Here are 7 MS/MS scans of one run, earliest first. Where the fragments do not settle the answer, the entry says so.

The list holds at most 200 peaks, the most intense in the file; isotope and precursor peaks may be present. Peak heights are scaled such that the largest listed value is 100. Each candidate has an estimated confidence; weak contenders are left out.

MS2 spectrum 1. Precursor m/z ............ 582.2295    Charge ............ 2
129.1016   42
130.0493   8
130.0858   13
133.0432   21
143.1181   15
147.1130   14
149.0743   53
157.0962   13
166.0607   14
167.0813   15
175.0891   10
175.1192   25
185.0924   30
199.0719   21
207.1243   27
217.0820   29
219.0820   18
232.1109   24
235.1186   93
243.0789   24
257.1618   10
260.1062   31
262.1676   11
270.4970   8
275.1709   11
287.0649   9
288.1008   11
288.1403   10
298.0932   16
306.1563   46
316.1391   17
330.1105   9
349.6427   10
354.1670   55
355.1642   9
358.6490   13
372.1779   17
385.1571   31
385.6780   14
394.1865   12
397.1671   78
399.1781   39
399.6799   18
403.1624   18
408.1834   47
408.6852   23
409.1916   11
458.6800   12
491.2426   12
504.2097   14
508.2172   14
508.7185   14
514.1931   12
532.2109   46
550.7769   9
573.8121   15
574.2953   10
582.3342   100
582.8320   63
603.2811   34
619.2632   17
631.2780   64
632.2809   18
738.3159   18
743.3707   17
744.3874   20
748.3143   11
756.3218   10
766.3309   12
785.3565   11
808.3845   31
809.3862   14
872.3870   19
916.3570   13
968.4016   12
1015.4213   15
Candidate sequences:
1) MC[Carbamidomethyl]SFM[Oxidation]SEQK | 80%
Fragment assignments: y1-H2O+ (129.1016), y1-NH3+ (130.0858), immonium C(cam) (133.0432), y1+ (147.1130), y2-H2O+ (257.1618), y2+ (275.1709), y4+ (491.2426), y6+ (785.3565), y7-CH4SO+ (808.3845), y7-CH4SO+ isotope (809.3862), y7+ (872.3870)

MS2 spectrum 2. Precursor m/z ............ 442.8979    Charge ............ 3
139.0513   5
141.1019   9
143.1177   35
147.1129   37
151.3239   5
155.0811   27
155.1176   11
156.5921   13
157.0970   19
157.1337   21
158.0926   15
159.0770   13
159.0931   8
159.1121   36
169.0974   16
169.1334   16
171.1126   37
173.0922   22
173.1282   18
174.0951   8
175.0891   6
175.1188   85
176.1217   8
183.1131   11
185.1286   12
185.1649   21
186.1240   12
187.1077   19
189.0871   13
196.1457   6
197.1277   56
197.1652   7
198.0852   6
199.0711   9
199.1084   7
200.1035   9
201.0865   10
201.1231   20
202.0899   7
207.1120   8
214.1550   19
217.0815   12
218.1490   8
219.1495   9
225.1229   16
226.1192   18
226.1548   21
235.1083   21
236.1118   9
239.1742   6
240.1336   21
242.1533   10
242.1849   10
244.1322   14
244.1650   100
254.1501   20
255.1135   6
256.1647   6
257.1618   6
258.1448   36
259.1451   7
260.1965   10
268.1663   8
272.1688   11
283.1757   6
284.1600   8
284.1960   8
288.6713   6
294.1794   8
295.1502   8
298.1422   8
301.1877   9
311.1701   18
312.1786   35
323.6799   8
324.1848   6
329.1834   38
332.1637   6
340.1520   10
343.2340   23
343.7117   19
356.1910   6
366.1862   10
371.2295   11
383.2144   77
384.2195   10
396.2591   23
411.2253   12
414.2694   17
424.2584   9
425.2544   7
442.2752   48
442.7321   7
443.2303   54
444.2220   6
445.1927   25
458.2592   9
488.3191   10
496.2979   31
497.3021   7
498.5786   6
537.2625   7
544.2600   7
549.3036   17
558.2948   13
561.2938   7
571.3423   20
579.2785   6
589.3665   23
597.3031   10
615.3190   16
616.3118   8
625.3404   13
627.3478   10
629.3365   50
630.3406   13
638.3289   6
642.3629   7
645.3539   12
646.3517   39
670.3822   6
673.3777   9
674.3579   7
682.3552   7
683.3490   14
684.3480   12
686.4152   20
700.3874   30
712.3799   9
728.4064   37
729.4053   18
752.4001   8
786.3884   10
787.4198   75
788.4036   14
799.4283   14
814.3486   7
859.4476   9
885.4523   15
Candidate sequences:
1) [Glu->pyro-Glu]-EIDKFSELAHR | 55%
Fragment assignments: y2++ (156.5921), y1-NH3+ (158.0926), y1+ (175.1188), y1+ isotope (176.1217), a2+ (197.1277), b2-H2O+ (207.1120), b2+ (225.1229), y2-NH3+ (295.1502), y2+ (312.1786), b3+ (340.1520), y3-NH3+ (366.1862), y3+ (383.2144), y3+ isotope (384.2195), y4+ (496.2979), y4+ isotope (497.3021), b5-H2O+ (597.3031), b5+ (615.3190), y5+ (625.3404), y6+ (712.3799), y7+ (859.4476)

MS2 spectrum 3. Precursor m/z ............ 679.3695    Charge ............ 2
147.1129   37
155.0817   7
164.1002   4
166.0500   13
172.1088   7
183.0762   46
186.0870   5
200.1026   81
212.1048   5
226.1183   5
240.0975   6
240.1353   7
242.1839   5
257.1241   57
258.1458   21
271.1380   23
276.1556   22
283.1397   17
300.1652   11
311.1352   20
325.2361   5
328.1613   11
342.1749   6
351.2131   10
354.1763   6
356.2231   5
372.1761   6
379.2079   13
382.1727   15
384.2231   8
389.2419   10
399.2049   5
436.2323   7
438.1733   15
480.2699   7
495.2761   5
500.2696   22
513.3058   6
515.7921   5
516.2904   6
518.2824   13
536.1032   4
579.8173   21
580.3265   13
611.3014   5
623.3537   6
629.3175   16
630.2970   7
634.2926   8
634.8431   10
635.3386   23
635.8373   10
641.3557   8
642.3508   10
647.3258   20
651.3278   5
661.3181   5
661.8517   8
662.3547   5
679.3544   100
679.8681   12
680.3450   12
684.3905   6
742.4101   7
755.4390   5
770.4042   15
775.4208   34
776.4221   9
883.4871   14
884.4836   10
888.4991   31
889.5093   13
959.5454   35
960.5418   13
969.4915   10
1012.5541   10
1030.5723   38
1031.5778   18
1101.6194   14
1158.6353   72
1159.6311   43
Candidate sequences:
1) AQGAAALKEEIEK | 99%
Modified residues: none | Monoisotopic mass: 1356.7249 Da | Precursor error: -0.3 ppm | Explained intensity: 70% | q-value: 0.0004 | Cleavage: one end was not made by the enzyme
Fragment assignments: y1+ (147.1129), a2+ (172.1088), b2-NH3+ (183.0762), int. QG (186.0870), b2+ (200.1026), b3-NH3+ (240.0975), int. LK (242.1839), b3+ (257.1241), y2-H2O+ (258.1458), int. GAAA (271.1380), y2+ (276.1556), a4+ (300.1652), b4-NH3+ (311.1352), b4+ (328.1613), int. EEI (372.1761), y6-H2O++ (379.2079), b5-NH3+ (382.1727), y3+ (389.2419), b5+ (399.2049), y8++ (480.2699), y4-H2O+ (500.2696), y9++ (515.7921), y9++ isotope (516.2904), y4+ (518.2824), y11++ (579.8173), y5-H2O+ (629.3175), y5-NH3+ (630.2970), y12-H2O++ (634.8431), y12-NH3++ (635.3386), y12-NH3++ isotope (635.8373), y5+ (647.3258), y6+ (775.4208), y6+ isotope (776.4221), y7+ (888.4991), y7+ isotope (889.5093), y8+ (959.5454), y8+ isotope (960.5418), b10+ (969.4915), y9-H2O+ (1012.5541), y9+ (1030.5723), y9+ isotope (1031.5778), y10+ (1101.6194), y11+ (1158.6353), y11+ isotope (1159.6311)

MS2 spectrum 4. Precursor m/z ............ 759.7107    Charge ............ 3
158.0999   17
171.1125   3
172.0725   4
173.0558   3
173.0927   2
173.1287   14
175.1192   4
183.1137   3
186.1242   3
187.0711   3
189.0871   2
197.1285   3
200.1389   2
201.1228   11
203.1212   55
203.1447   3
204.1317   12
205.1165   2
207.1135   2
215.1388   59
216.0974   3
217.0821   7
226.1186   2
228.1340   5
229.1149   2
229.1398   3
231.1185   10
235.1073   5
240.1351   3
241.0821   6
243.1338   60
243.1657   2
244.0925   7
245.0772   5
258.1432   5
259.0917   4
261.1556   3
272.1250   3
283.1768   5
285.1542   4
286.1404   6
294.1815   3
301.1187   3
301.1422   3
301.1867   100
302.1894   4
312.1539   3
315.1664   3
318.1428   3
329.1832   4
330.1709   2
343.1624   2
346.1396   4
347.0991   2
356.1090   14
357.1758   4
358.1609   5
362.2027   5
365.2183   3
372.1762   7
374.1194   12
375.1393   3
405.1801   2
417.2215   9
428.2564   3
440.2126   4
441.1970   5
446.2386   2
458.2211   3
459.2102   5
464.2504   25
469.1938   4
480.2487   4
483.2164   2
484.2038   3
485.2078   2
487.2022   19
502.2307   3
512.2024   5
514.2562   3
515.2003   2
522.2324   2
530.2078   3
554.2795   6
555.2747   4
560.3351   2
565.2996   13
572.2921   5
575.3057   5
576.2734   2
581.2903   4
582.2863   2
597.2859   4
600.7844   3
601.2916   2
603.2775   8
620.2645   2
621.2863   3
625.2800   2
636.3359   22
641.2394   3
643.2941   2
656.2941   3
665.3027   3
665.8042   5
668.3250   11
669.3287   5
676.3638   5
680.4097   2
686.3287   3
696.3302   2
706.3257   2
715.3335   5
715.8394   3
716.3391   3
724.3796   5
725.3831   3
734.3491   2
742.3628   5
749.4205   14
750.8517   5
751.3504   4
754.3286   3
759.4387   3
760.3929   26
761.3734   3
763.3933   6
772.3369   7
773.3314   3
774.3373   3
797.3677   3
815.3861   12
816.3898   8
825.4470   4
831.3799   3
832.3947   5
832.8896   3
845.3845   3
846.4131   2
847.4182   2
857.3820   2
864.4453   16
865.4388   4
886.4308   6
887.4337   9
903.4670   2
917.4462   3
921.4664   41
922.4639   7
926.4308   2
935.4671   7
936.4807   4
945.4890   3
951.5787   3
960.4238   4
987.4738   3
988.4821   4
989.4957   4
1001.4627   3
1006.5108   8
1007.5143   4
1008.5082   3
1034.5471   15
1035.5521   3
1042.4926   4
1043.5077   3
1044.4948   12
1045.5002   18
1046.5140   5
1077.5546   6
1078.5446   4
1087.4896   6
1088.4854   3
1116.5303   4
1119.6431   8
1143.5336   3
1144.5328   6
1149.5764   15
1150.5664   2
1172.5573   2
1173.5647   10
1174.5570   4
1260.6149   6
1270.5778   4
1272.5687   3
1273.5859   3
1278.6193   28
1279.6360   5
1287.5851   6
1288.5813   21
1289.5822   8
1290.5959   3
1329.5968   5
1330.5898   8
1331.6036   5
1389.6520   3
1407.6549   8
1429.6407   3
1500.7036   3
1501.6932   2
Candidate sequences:
1) TVGAVAC[Carbamidomethyl]DAAGNLAAATSTGGVTNK | 90%
Modified residues: carbamidomethylation on C7 | Monoisotopic mass: 2276.1067 Da | Precursor error: +1.6 ppm | Explained intensity: 17% | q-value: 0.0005 | Cleavage: one end was not made by the enzyme
Fragment assignments: y3-NH3++ (173.0927), a2+ (173.1287), b2-H2O+ (183.1137), b2+ (201.1228), b3-H2O+ (240.1351), b3+ (258.1432), y2+ (261.1556), a4+ (301.1867), a4+ isotope (302.1894), b4+ (329.1832), y7-NH3++ (330.1709), y3+ (362.2027), b5+ (428.2564), y6+ (575.3057), y7+ (676.3638), y8+ (763.3933), b9+ (845.3845), y9+ (864.4453), y10+ (935.4671), y11+ (1006.5108), y11+ isotope (1007.5143), y12+ (1077.5546), b12+ (1087.4896), b12+ isotope (1088.4854)

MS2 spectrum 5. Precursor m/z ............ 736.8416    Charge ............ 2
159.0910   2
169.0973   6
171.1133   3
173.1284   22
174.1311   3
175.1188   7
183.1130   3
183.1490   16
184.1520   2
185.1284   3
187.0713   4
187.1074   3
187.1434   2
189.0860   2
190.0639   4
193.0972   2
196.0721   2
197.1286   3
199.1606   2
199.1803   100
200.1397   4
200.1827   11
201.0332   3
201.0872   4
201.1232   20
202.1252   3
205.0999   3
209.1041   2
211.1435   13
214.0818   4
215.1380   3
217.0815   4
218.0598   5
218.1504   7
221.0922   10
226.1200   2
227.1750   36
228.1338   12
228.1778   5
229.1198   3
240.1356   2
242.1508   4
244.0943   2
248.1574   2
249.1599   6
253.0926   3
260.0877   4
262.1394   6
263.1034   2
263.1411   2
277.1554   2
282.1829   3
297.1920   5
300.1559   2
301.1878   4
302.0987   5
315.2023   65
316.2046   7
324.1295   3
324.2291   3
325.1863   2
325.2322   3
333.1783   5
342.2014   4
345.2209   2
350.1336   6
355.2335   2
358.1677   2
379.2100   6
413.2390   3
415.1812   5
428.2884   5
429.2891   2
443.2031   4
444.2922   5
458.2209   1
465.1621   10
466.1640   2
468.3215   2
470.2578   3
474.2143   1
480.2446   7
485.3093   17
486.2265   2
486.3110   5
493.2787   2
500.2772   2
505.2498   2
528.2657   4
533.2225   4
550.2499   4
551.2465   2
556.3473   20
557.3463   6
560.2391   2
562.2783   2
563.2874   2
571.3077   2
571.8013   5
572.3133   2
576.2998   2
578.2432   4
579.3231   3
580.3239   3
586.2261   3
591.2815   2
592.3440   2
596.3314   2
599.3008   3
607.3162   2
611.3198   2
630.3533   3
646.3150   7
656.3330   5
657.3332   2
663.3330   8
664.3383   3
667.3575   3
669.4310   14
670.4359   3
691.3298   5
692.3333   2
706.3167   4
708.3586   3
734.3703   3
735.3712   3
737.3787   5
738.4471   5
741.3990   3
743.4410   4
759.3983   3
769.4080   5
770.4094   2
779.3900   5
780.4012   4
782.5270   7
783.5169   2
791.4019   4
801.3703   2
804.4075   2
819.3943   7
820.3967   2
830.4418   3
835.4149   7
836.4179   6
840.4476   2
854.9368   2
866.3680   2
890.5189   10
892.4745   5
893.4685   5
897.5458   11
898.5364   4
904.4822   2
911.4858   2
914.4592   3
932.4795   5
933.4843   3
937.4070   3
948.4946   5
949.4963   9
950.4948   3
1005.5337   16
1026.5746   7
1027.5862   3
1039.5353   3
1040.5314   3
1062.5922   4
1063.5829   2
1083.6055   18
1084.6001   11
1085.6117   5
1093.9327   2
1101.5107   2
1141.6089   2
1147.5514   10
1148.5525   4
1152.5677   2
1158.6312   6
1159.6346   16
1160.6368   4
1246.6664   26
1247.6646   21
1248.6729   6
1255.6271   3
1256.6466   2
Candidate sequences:
1) GC[Carbamidomethyl]SEFLAEVFGEK | 80%
Fragment assignments: a2+ (190.0639), b2+ (218.0598), y3+ (333.1783), y4+ (480.2446), y5-NH3+ (562.2783), y5+ (579.3231), y6-NH3+ (691.3298), y6-NH3+ isotope (692.3333), y6+ (708.3586), y7+ (779.3900), y8+ (892.4745), y9+ (1039.5353), y9+ isotope (1040.5314), y11+ (1255.6271)

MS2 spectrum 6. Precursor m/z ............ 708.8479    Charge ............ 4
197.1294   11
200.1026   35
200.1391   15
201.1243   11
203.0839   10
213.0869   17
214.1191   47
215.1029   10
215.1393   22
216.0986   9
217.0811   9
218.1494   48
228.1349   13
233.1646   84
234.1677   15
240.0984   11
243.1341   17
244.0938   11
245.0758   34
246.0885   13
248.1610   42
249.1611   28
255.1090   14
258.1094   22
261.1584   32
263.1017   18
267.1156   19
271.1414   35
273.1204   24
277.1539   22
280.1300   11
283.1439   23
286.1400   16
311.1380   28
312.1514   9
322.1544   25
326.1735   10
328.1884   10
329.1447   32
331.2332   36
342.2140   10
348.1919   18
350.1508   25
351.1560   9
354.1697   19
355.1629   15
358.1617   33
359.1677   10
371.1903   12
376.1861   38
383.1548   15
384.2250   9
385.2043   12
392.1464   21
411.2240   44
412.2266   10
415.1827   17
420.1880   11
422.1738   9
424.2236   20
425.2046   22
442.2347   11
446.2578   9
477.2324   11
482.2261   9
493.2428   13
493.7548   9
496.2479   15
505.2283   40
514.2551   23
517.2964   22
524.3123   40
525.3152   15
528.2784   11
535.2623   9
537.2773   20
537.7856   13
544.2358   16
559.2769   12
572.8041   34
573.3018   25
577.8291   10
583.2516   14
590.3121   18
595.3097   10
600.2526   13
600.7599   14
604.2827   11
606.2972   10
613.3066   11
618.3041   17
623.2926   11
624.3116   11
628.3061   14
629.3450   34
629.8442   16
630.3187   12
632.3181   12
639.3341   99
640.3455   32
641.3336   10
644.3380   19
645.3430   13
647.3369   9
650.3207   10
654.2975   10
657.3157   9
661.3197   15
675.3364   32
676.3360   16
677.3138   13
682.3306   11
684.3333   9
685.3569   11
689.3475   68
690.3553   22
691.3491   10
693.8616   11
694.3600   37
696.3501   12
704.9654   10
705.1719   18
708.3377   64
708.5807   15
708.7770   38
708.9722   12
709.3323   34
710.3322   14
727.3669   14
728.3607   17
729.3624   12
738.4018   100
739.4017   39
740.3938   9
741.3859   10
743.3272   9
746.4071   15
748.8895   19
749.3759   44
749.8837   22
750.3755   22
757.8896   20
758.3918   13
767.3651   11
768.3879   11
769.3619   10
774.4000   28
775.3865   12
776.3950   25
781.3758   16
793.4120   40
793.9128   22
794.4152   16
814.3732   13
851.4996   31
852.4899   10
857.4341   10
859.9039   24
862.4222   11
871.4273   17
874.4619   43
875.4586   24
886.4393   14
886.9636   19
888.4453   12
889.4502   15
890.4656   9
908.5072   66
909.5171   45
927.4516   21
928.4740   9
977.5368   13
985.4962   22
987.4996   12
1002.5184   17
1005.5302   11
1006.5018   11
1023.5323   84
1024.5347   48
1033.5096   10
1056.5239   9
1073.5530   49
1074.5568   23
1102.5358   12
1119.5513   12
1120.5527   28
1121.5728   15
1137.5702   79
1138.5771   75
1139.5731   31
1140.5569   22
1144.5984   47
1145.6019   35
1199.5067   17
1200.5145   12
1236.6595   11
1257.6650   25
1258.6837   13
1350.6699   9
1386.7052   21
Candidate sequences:
1) GSQFYLAMYWAQELAAQK[Carbamidomethyl]GDADLAK | 75%
Fragment assignments: y2-H2O+ (200.1391), y2-NH3+ (201.1243), y2+ (218.1494), int. GDA (244.0938), b3-H2O+ (255.1090), int. AAQ (271.1414), b3+ (273.1204), int. AQE (329.1447), y3+ (331.2332), int. YLA (348.1919), int. QEL (371.1903), int. LAAQ (384.2250), int. ELAA (385.2043), int. DADL (415.1827), b4+ (420.1880), int. FYL (424.2236), y4+ (446.2578), y9-NH3++ (493.2428), y5+ (517.2964), y10-H2O++ (528.2784), y10++ (537.2773), y11++ (572.8041), y11++ isotope (573.3018), b5+ (583.2516), y12++ (629.3450), y12++ isotope (629.8442), y6+ (632.3181), y13-NH3++ (685.3569), y7+ (689.3475), y7+ isotope (690.3553), y13++ (693.8616), y14-H2O++ (748.8895), b7-H2O+ (749.3759), b7-H2O+ isotope (750.3755), y14++ (757.8896), y14++ isotope (758.3918), b7+ (767.3651), y15++ (793.4120), y15++ isotope (793.9128), y15++ 2nd isotope (794.4152), y8-NH3+ (857.4341), y8+ (874.4619), y8+ isotope (875.4586), y16++ (886.4393), y9-NH3+ (985.4962), y9+ (1002.5184), y18++ (1033.5096), y10-NH3+ (1056.5239), y10+ (1073.5530), y10+ isotope (1074.5568), y11+ (1144.5984), y11+ isotope (1145.6019), y12+ (1257.6650), y13+ (1386.7052)

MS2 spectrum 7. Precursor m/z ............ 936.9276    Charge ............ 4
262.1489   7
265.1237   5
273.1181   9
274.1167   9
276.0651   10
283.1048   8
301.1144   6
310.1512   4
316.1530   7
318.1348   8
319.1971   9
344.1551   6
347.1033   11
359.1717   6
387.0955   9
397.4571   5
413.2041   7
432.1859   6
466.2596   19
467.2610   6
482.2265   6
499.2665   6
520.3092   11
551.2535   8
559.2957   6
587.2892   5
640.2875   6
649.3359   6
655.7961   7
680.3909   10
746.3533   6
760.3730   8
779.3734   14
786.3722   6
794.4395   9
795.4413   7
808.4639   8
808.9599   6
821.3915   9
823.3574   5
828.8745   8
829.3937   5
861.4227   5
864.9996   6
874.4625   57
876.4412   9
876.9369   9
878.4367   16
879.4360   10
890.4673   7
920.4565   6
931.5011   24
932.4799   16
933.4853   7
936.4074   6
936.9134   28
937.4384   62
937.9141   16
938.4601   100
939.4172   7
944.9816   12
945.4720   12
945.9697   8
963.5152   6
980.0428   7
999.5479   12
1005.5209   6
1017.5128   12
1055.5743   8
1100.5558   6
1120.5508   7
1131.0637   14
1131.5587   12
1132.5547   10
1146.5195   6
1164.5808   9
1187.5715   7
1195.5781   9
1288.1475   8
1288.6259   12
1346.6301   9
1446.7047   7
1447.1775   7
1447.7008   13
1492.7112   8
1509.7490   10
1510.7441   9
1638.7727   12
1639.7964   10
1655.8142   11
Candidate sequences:
1) ASGQNC[Carbamidomethyl]AYTTDWQ[Deamidated]SWVHLESFSAWHNTLFATK | 75%
2) ASGQN[Deamidated]C[Carbamidomethyl]AYTTDWQSWVHLESFSAWHNTLFATK | 10%
3) ASGQNC[Carbamidomethyl]AYTTDWQSWVHLESFSAWHNTLFATK as its M+1 isotope | 5%
Fragment assignments for the first candidate: int. SGQ (273.1181), y3+ (319.1971), b4+ (344.1551), y4+ (466.2596), y4+ isotope (467.2610), y9++ (559.2957), y6+ (680.3909), y7+ (794.4395), y7+ isotope (795.4413), y15++ (876.4412), y15++ isotope (876.9369), y8+ (931.5011), y16++ (944.9816), y9-NH3+ (1100.5558), y19++ (1131.0637), y19++ isotope (1131.5587), y20++ (1195.5781), y21++ (1288.6259), y24++ (1447.1775), y13-NH3+ (1492.7112), y13+ (1509.7490), y13+ isotope (1510.7441), y14+ (1638.7727)

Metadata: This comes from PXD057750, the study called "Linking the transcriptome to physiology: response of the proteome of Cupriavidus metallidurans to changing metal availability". The sample comes from Cupriavidus metallidurans CH34. Sample details: medium: Tris-buffered mineral salt medium with sodium gluconate. The proteins had been digested by trypsin. The instrument in this experiment was Orbitrap Exploris 480; ions were fragmented by HCD.